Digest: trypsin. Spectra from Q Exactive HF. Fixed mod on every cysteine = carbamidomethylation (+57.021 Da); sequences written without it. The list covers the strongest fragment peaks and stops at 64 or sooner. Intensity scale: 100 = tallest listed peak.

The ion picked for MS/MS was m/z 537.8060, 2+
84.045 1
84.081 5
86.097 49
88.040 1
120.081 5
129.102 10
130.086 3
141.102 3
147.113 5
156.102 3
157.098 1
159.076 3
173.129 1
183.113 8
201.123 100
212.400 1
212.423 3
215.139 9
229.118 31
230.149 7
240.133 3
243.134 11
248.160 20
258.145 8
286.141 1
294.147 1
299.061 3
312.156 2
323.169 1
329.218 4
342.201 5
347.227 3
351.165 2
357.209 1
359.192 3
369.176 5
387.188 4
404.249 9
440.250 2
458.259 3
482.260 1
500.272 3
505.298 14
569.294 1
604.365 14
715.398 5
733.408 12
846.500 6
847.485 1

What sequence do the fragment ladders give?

A precursor at m/z 537.8060 with charge 2+ means a neutral mass of 1073.597 Da.

The y series is read from the C-terminus and starts from water plus a proton (19.018):
y1 147.113: +128.095 = K
y2 248.160: +101.047 = T
y3 347.227: +99.067 = V
y4 404.249: +57.022 = G
y5 505.298: +101.049 = T
y6 604.365: +99.067 = V
y7 733.408: +129.043 = E
y8 846.500: +113.092 = L/I
From the final y ion to the full peptide (MH+): 228.10 = a mass that would fit D + L/I, or E + V, or M + P, or N + N

From a start of one proton (1.007), the b ions read from the N-terminal end:
b2 229.118: +228.111 = a mass that would fit D + L/I, or E + V, or M + P
b3 342.201: +113.083 = L/I

Result: [gap 228.111]LEVTGVTK, incomplete where a mass is shown. Each L may be isoleucine.

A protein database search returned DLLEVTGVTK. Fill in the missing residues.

DL accounts for the 228.111 gap (calc. 228.111).
Peptide mass: 1073.597 Da (calculated).

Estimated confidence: 99%
Fragment annotation:
  84.045 imm. E-H2O
  84.081 imm. K-NH3
  86.097 imm. L/I
  88.040 a1
  129.102 y1-H2O
  130.086 y1-NH3
  147.113 y1
  157.098 internal GV
  159.076 internal TG
  201.123 a2
  215.139 internal LE-CO
  229.118 b2
  230.149 y2-H2O
  240.133 internal VTG-H2O
  243.134 internal LE
  248.160 y2
  258.145 internal VTG
  329.218 y3-H2O
  342.201 b3
  347.227 y3
  359.192 internal TGVT
  387.188 internal EVTG
  404.249 y4
  505.298 y5
  604.365 y6
  715.398 y7-H2O
  733.408 y7
  846.500 y8